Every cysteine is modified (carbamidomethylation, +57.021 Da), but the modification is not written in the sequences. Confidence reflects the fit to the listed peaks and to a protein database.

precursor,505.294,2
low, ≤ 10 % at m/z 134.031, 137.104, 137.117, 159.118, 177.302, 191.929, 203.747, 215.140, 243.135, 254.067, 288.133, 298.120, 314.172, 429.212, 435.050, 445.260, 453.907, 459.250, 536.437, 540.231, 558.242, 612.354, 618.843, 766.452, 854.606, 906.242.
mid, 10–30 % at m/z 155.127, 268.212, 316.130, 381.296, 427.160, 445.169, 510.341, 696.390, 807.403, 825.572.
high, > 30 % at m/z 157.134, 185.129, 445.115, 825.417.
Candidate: ALEWEILK[Label:13C(6)15N(2)]
ID confidence: 99%
Modifications: a heavy SILAC label on K8; Calculated monoisotopic mass: 1008.5735 Da; Cleavages seen: 6 of 7; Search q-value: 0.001; Order not fixed by the main ion series: A1-L2
Annotated peaks: 155.127: y1; 268.212: y2; 381.296: y3; 510.341: y4; 185.129: b2; 314.172: b3; 137.117: y1-H2O; 157.134: a2; 215.140: int. LE-CO; 243.135: int. LE; 288.133: int. EW-CO; 298.120: int. EW-H2O; 316.130: int. EW; 427.160: int. EWE-H2O; 429.212: int. LEW; 445.169: int. EWE

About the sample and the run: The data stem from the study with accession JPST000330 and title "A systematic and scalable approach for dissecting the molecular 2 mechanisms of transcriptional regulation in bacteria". The origin of the sample is Escherichia coli. SILAC-labelled E. coli lysates were enriched for proteins binding immobilised promoter DNA versus scrambled DNA, digested and analysed by LC-MS/MS on an LTQ Orbitrap Elite. Digestion protease: trypsin. Spectra were recorded on LTQ Orbitrap Elite using HCD fragmentation.